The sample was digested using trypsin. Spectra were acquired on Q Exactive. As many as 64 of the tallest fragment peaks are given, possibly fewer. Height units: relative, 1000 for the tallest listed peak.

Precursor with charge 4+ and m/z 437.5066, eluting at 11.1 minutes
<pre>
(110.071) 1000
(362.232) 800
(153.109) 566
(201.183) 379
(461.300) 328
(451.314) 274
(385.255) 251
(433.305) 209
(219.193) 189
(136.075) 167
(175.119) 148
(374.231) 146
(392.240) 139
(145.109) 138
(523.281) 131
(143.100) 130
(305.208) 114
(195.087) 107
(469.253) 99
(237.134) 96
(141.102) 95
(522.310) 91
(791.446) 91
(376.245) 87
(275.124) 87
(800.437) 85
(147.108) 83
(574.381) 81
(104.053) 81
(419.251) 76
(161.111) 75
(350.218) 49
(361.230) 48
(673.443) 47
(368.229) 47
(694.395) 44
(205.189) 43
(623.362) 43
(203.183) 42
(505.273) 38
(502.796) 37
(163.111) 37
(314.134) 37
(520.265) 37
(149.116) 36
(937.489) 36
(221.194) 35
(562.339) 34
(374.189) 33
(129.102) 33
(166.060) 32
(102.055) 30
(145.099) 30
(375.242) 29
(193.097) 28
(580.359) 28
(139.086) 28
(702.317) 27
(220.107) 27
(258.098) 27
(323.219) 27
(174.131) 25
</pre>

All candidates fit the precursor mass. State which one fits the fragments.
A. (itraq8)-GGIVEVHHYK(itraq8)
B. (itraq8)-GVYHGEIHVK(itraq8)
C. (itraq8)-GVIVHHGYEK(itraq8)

Answer: C

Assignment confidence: firm, 99%
Fragment assignments:
* 451.314 = y1
* 580.359 = y2
* 800.437 = y4
* 937.489 = y5
* 469.253 = y5^2
* 362.232 = b1
* 461.300 = b2
* 574.381 = b3
* 673.443 = b4
* 502.796 = b7^2
* 562.339 = y2-H2O
* 433.305 = a2
* 195.087 = int(HG)
* 237.134 = int(VH)
* 275.124 = int(HH)
* 350.218 = int(IVH)
* 374.189 = int(VHH)
* 102.055 = immonium E
* 110.071 = immonium H
* 136.075 = immonium Y
* 305.208 = intact tag